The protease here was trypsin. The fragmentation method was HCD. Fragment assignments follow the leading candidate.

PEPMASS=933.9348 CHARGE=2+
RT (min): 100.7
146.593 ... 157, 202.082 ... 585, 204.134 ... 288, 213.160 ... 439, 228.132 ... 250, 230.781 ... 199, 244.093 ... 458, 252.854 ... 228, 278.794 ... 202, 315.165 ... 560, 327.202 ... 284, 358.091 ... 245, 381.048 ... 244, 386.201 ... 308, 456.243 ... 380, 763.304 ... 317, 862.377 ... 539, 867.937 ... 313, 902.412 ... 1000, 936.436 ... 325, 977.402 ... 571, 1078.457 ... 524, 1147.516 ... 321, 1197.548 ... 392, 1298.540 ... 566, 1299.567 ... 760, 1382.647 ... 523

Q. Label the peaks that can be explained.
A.
y2	204.134
y7	763.304
y8	862.377
y9	977.402
y10	1078.457
y12	1298.540
b2	213.160
b3	327.202
b4	456.243

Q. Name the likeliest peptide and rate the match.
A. VLNELGYTN(deam)VEEADDGK
P(correct): 99%
Alternative assignments: none

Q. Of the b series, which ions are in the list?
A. b2, b3 and b4.

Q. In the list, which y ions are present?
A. y2, y7, y8, y9, y10 and y12.

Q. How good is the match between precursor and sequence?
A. Calculation gives m/z 933.9338, hence an error of +1.1 ppm.

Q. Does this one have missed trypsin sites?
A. There are none.